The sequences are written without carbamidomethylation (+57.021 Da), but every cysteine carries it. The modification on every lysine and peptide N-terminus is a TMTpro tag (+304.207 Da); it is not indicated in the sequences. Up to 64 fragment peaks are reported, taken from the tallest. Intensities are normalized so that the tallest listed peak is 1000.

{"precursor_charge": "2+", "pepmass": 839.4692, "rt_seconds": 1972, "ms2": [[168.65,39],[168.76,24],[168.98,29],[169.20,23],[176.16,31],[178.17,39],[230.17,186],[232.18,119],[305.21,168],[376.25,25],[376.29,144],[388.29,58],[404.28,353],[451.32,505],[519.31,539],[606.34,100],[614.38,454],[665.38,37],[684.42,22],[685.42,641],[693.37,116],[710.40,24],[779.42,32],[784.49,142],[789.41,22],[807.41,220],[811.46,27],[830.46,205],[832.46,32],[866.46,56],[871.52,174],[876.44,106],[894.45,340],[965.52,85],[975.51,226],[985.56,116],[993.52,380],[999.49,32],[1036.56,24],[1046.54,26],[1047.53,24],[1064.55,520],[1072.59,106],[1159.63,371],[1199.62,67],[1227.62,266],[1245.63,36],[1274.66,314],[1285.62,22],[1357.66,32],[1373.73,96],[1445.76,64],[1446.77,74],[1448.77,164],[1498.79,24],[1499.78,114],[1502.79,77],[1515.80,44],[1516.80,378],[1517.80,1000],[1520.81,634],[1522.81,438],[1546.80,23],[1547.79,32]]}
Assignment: VDSSNSVAYK
ID confidence: 0.99
Modified residues: only the fixed ones
Molecular formula: C61[13C]14H122N14[15N]4O24
Mass error: +0.5 ppm
Bond coverage: 9 of 9
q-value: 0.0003
Source protein: Protein SCAI (Scai, Q8C8N2)
Location: 433-442
Species: Mus musculus
Specificity: one end was not made by the enzyme
Residues whose order the peaks leave open: none
Fragment annotation: intact tag (305.21), a1 (376.29), b1 (404.28), y1 (451.32), b2 (519.31), b3 (606.34), y2 (614.38), a4 (665.38), y3 (685.42), b4 (693.37), a5 (779.42), y4 (784.49), b5-18 (789.41), b5 (807.41), prec-18(2+) (830.46), a6 (866.46), y5 (871.52), b6-18 (876.44), b6 (894.45), a7 (965.52), b7-18 (975.51), y6 (985.56), b7 (993.52), a8 (1036.56), b8-18 (1046.54), b8-17 (1047.53), b8 (1064.55), y7 (1072.59), y8 (1159.63), a9 (1199.62), b9 (1227.62), y9 (1274.66)

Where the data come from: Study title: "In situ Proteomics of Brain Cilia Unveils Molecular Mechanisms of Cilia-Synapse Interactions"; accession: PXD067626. The sample was sourced from Mus musculus. The sample: extract: streptavidin-enriched biotinylated proteins; fraction: fraction 5. Peptides were generated by digestion with trypsin. Peptides were fragmented with HCD.